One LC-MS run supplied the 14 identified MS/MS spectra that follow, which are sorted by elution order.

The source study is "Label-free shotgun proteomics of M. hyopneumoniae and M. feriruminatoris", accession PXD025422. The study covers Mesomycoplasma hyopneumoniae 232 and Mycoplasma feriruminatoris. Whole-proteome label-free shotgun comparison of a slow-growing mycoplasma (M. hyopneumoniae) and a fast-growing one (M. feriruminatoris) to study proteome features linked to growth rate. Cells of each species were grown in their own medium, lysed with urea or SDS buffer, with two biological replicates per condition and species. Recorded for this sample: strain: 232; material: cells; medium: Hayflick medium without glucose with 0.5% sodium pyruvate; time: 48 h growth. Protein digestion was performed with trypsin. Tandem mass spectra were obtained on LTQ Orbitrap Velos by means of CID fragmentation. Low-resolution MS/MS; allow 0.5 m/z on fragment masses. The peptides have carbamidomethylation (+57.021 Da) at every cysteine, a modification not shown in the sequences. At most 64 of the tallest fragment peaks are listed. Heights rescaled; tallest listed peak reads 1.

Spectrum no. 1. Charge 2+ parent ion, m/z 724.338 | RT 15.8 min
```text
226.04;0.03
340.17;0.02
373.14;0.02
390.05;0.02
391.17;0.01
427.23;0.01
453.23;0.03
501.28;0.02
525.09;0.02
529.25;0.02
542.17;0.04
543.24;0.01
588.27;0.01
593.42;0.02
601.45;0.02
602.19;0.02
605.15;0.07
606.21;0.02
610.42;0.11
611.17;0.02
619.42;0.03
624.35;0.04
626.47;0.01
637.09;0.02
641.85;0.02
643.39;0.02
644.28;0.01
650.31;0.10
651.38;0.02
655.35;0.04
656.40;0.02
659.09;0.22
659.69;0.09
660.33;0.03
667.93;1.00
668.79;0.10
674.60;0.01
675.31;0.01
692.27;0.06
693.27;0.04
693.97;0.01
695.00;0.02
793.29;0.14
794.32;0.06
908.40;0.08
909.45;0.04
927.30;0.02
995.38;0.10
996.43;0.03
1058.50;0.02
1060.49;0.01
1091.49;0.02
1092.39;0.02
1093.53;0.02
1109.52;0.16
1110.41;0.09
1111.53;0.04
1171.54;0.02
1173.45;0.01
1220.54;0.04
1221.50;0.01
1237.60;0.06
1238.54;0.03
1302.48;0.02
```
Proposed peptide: IPQNSDTSSQNEK
Confidence in the match: secure
Could also be: nothing close
Matched peaks:
y3	390.05
b4	453.23
y5	605.15
y5 isotope	606.21
y11-H2O++	610.42
y11++	619.42
b6-H2O	637.09
b6	655.35
y12-H2O++	659.09
y12++	667.93
y6	692.27
y7	793.29
y7 isotope	794.32
y8	908.40
y8 isotope	909.45
y9	995.38
y9 isotope	996.43
y10	1109.52
y10 isotope	1110.41
y11-NH3	1220.54
y11-NH3 isotope	1221.50
y11	1237.60
y11 isotope	1238.54

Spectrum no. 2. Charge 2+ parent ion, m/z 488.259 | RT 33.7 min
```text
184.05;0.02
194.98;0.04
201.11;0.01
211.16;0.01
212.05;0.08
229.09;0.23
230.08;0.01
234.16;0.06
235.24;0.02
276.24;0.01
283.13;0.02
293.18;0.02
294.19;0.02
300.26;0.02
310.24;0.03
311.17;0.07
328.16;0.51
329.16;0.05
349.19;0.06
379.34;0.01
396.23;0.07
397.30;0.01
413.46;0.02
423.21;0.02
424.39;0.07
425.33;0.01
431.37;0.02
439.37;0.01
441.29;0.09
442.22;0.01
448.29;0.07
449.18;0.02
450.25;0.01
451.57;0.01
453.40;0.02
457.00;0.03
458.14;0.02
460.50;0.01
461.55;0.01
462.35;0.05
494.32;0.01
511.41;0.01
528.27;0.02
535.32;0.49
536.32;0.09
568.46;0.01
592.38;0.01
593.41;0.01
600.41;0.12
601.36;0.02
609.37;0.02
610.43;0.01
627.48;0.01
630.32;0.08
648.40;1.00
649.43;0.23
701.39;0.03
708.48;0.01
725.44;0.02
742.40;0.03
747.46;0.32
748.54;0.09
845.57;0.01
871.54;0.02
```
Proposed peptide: NNVISVDSK
Confidence in the match: secure
Could also be: nothing close
Matched peaks:
b2-NH3	212.05
b2	229.09
y2	234.16
a3	300.26
b3-H2O	310.24
b3-NH3	311.17
b3	328.16
y3	349.19
b4-NH3	424.39
b4-NH3 isotope	425.33
b4	441.29
b4 isotope	442.22
y4	448.29
y4 isotope	449.18
y5	535.32
y5 isotope	536.32
b6-H2O	609.37
y6-H2O	630.32
y6	648.40
y6 isotope	649.43
b7	742.40
y7	747.46
y7 isotope	748.54

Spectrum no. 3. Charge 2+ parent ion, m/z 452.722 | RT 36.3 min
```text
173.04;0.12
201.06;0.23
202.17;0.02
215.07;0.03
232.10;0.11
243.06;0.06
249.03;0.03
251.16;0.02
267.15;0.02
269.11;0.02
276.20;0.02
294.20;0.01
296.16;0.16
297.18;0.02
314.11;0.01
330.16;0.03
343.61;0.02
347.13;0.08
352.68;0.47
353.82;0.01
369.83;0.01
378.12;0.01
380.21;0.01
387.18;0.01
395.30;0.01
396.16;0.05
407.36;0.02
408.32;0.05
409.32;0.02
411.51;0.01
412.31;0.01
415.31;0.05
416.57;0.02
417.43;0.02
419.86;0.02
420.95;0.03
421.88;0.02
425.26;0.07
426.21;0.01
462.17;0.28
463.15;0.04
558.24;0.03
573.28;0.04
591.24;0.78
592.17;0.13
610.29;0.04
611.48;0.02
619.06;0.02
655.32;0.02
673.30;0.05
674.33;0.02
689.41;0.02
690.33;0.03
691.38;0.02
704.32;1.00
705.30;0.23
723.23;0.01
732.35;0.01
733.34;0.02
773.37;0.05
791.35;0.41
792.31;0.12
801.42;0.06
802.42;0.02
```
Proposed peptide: ISIEDDGR
Confidence in the match: secure
Could also be: nothing close
Matched peaks:
a2	173.04
b2	201.06
y2-NH3	215.07
y2	232.10
b3-H2O	296.16
y3-NH3	330.16
y3	347.13
y6++	352.68
y7++	396.16
a4	415.31
b4-H2O	425.26
b4-H2O isotope	426.21
y4	462.17
y4 isotope	463.15
b5	558.24
y5-H2O	573.28
y5	591.24
y5 isotope	592.17
b6	673.30
b6 isotope	674.33
y6	704.32
y6 isotope	705.30
y7-H2O	773.37
y7	791.35
y7 isotope	792.31

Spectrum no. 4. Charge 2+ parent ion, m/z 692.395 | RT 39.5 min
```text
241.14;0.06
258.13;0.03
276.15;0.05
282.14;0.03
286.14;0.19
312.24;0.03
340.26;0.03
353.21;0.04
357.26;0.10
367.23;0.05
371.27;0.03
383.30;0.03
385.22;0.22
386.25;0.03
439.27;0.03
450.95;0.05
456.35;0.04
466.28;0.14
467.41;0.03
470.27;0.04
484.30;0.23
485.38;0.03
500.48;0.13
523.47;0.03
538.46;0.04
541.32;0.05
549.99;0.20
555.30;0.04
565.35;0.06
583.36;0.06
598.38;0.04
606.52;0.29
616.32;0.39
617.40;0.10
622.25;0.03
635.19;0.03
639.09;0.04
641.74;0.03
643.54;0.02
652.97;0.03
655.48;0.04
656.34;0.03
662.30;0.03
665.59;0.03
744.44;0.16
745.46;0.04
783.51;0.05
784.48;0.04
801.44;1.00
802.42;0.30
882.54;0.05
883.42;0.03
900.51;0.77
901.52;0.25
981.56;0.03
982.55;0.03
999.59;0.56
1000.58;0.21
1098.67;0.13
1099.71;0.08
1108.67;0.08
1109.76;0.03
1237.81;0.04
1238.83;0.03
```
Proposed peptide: TALVVVGKPNEEK
Confidence in the match: secure
Could also be: nothing close
Matched peaks:
y2	276.15
b3	286.14
a4	357.26
b4-H2O	367.23
b4	385.22
b4 isotope	386.25
y8++	450.95
a5	456.35
b5-H2O	466.28
b5-H2O isotope	467.41
b5	484.30
b5 isotope	485.38
y9++	500.48
y10++	549.99
b6-H2O	565.35
b6	583.36
y5-H2O	598.38
y11++	606.52
y5	616.32
y5 isotope	617.40
y6	744.44
y6 isotope	745.46
y7-H2O	783.51
y7	801.44
y7 isotope	802.42
y8-H2O	882.54
y8	900.51
y8 isotope	901.52
y9-H2O	981.56
y9-NH3	982.55
y9	999.59
y9 isotope	1000.58
y10	1098.67
y10 isotope	1099.71
b11	1108.67
b11 isotope	1109.76
b12	1237.81
b12 isotope	1238.83

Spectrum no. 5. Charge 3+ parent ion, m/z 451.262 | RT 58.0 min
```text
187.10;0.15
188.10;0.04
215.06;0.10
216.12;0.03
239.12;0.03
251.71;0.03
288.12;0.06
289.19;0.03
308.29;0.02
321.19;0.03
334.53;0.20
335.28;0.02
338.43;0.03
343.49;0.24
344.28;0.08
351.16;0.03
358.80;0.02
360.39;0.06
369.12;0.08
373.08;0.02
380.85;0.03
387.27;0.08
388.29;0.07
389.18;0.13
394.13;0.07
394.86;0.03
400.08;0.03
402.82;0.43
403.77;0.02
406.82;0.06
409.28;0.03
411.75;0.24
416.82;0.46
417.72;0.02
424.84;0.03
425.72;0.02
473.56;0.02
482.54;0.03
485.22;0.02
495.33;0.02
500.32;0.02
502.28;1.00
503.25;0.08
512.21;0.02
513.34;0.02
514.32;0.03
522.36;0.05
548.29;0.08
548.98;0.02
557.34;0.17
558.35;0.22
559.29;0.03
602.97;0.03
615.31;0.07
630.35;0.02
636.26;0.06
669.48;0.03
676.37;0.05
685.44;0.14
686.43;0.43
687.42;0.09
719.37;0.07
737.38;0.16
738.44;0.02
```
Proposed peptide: THIGINTIINQK
Confidence in the match: secure
Could also be: nothing close
Matched peaks:
b2	239.12
b7++	369.12
y3	389.18
b4	409.28
b8-H2O++	416.82
y4-NH3	485.22
y4	502.28
y4 isotope	503.25
b5	522.36
y10++	557.34
y5	615.31
b6	636.26
b7-H2O	719.37
b7	737.38
b7 isotope	738.44

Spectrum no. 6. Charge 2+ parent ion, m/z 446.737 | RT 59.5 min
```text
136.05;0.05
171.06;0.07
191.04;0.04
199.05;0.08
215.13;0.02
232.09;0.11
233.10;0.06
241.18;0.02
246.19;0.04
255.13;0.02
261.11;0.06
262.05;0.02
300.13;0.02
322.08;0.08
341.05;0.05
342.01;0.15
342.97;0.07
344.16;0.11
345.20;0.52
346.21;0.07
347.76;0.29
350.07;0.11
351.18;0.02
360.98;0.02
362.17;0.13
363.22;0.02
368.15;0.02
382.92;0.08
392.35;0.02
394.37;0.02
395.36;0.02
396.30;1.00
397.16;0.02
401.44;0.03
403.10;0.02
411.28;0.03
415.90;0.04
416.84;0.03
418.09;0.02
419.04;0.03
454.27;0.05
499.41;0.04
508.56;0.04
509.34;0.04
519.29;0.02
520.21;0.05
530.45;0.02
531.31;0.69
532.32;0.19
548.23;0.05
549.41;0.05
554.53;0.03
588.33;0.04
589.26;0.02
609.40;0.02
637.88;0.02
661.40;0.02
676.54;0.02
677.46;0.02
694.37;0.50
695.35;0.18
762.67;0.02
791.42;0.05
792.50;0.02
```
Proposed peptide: TPYWIGR
Confidence in the match: secure
Could also be: nothing close
Matched peaks:
imm(Y)	136.05
a2	171.06
b2	199.05
y2	232.09
b3-H2O	344.16
y3	345.20
y5++	347.76
b3	362.17
b3 isotope	363.22
y6++	396.30
a4	520.21
y4	531.31
y4 isotope	532.32
b4	548.23
b5	661.40
y5	694.37
y5 isotope	695.35
y6	791.42
y6 isotope	792.50

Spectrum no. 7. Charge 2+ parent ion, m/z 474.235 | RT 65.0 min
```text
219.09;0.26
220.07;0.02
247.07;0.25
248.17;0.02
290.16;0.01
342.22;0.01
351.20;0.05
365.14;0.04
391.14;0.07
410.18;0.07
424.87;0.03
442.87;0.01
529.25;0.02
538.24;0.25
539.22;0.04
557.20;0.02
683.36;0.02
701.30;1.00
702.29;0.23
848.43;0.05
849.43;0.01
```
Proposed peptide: VFYFTDR
Confidence in the match: secure
Could also be: nothing close
Matched peaks:
a2	219.09
b2	247.07
y2	290.16
y5++	351.20
y3	391.14
b3	410.18
y6++	424.87
y4	538.24
b4	557.20
y5	701.30
y5 isotope	702.29
y6	848.43
y6 isotope	849.43

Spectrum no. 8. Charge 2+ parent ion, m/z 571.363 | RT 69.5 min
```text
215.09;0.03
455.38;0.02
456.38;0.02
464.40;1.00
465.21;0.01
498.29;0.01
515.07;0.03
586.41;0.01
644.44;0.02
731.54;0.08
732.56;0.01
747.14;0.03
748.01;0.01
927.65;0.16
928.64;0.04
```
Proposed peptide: ITPVSGIILTK
Confidence in the match: probable
Could also be: nothing close
Matched peaks:
b2	215.09
y9-H2O++	455.38
y9++	464.40
b5	498.29
y10++	515.07
y6	644.44
y7	731.54
y7 isotope	732.56
y9	927.65
y9 isotope	928.64

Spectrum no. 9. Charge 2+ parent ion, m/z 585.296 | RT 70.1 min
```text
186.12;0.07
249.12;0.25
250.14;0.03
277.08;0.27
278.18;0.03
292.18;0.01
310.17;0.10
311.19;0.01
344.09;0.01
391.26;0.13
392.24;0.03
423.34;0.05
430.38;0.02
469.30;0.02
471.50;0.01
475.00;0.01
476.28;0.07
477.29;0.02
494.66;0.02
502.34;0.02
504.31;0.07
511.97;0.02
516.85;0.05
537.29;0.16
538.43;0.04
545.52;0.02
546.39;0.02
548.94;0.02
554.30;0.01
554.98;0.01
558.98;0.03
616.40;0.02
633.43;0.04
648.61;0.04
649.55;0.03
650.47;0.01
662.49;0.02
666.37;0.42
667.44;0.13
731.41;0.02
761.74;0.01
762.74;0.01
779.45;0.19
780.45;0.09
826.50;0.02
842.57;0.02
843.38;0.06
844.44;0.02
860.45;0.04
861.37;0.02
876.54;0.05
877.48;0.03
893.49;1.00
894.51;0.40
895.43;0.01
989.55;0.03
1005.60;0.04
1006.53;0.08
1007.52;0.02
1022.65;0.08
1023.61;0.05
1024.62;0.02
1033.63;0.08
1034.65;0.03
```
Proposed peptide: FENLENLYK
Confidence in the match: secure
Could also be: nothing close
Matched peaks:
a2	249.12
b2	277.08
y2	310.17
b3	391.26
b3 isotope	392.24
y3	423.34
a4	476.28
b4	504.31
y4	537.29
y4 isotope	538.43
b5-NH3	616.40
b5	633.43
y5	666.37
y5 isotope	667.44
y6	779.45
y6 isotope	780.45
b7-NH3	843.38
b7-NH3 isotope	844.44
b7	860.45
b7 isotope	861.37
y7-NH3	876.54
y7-NH3 isotope	877.48
y7	893.49
y7 isotope	894.51
b8-NH3	1006.53
b8-NH3 isotope	1007.52
y8	1022.65

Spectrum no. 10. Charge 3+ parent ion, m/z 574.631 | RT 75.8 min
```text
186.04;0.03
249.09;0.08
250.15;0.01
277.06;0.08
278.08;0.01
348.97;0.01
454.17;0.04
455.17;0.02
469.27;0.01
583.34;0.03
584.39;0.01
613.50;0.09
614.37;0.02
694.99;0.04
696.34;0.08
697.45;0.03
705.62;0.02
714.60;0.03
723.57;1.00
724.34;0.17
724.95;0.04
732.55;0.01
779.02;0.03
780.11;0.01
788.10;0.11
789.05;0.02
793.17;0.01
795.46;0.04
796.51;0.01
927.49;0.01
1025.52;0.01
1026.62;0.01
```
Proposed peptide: FEGYVTTEVLEGHLK
Confidence in the match: secure
Could also be: nothing close
Matched peaks:
a2	249.09
b2	277.06
y5	583.34
y5 isotope	584.39
y11++	613.50
y12++	694.99
y6	696.34
y6 isotope	697.45
y13-H2O++	714.60
y13++	723.57
y14-H2O++	779.02
y14++	788.10
y7	795.46
y7 isotope	796.51
y9	1025.52

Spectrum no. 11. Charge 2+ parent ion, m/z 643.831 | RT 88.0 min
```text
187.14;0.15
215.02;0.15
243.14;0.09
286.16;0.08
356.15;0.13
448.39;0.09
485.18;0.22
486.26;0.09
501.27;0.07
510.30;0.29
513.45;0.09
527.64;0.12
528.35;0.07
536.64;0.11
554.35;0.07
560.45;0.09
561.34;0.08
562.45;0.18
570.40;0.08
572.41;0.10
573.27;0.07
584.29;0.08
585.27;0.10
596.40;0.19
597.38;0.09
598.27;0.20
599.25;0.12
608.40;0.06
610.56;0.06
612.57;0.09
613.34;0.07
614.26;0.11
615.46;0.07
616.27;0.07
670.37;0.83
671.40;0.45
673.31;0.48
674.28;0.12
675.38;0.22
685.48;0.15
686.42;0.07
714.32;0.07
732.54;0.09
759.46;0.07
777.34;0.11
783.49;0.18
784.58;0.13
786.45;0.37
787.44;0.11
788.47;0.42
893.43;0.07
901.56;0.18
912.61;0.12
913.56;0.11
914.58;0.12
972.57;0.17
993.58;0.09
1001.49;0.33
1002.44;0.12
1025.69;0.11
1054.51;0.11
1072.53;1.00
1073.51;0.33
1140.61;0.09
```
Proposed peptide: TLASQLYSEFK
Confidence in the match: probable
Could also be: nothing close
Matched peaks:
a2	187.14
b2	215.02
b3	286.16
b5	501.27
y4	510.30
b6-H2O	596.40
b6-H2O isotope	597.38
b6	614.26
y5	673.31
y5 isotope	674.28
b7-H2O	759.46
b7	777.34
y6	786.45
y6 isotope	787.44
y7	914.58
b9	993.58
y8	1001.49
y8 isotope	1002.44
y9-H2O	1054.51
y9	1072.53
y9 isotope	1073.51
b10	1140.61

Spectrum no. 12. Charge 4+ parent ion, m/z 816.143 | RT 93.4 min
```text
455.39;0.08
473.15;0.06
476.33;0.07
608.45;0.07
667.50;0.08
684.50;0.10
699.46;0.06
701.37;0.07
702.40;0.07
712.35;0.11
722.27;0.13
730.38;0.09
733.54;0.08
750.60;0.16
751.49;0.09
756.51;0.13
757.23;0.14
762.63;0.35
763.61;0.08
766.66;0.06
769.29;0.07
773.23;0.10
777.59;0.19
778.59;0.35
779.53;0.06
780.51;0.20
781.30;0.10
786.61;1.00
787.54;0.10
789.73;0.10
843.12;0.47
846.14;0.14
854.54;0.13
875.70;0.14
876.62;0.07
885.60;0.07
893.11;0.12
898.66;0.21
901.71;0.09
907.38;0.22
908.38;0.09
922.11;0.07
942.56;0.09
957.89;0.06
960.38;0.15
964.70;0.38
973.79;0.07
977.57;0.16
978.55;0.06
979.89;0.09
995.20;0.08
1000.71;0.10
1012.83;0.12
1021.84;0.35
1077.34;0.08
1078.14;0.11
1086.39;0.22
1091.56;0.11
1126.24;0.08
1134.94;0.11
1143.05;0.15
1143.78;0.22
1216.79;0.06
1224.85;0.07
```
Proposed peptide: LDEDNNLYNENDQIENINLLYVHSIEK
Confidence in the match: secure
Could also be: nothing close
Matched peaks:
b4-H2O	455.39
b4	473.15
y4	476.33
y10++	608.45
b6	701.37
y6	712.35
y12++	722.27
y19+++	762.63
b13-H2O++	780.51
y13++	786.61
b13++	789.73
y14++	843.12
b14++	846.14
y7	875.70
y7 isotope	876.62
b15-H2O++	901.71
y15++	907.38
y16++	964.70
b8	977.57
b8 isotope	978.55
y17++	1021.84
y18++	1086.39
b9	1091.56
y19++	1143.05
y20++	1224.85

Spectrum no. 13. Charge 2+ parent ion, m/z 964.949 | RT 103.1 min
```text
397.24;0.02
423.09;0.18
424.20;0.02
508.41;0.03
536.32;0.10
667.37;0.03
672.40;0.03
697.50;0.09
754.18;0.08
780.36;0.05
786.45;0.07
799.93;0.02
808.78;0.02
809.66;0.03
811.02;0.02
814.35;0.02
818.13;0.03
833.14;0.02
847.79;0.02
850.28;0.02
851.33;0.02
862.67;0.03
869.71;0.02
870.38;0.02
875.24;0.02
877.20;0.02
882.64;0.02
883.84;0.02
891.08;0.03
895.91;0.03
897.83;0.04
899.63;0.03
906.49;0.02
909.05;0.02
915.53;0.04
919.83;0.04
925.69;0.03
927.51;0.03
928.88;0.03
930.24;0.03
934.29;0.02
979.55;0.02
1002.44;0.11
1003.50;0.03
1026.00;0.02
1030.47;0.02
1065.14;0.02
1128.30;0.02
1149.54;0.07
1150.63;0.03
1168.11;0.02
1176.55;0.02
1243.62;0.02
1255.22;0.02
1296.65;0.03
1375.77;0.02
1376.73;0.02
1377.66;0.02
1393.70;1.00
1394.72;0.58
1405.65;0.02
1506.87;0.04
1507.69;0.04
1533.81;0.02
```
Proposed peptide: MYQIPFFSENFQSYK
Confidence in the match: secure
Could also be: nothing close
Matched peaks:
y3	397.24
b3	423.09
b3 isotope	424.20
b4	536.32
y5	672.40
y11++	697.50
y12++	754.18
b6	780.36
y6	786.45
y13++	818.13
y7	915.53
b7	927.51
y8	1002.44
y8 isotope	1003.50
y9	1149.54
y9 isotope	1150.63
y10	1296.65
y11	1393.70
y11 isotope	1394.72
y12	1506.87
y12 isotope	1507.69

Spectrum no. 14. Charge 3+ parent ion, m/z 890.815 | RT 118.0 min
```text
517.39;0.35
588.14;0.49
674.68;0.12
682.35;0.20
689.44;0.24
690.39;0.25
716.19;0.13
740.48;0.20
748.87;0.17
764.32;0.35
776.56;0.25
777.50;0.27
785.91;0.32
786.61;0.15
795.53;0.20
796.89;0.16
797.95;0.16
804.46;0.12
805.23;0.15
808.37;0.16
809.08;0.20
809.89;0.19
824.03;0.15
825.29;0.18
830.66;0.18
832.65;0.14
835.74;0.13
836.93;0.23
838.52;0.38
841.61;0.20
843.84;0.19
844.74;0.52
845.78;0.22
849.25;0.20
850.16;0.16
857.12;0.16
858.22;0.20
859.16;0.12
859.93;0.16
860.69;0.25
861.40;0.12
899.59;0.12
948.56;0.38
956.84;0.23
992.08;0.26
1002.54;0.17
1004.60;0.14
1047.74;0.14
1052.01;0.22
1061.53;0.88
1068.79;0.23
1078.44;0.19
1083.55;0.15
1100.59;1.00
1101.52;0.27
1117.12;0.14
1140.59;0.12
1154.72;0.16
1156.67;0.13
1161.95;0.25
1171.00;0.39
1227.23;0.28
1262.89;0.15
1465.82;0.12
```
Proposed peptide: NLLDSNSDQIPSLVLGDLSTASVLAK
Confidence in the match: probable
Could also be: nothing close
Matched peaks:
y5	517.39
y12++ or y6	588.14
y7	689.44
b14++	748.87
y8	776.56
y16++	785.91
y10	1004.60
y11	1061.53
b21-H2O++	1068.79
b10-NH3	1083.55
b10	1100.59
b10 isotope	1101.52
y12-H2O or y23-H2O++	1156.67
b23++	1171.00
b24++	1227.23
b25++	1262.89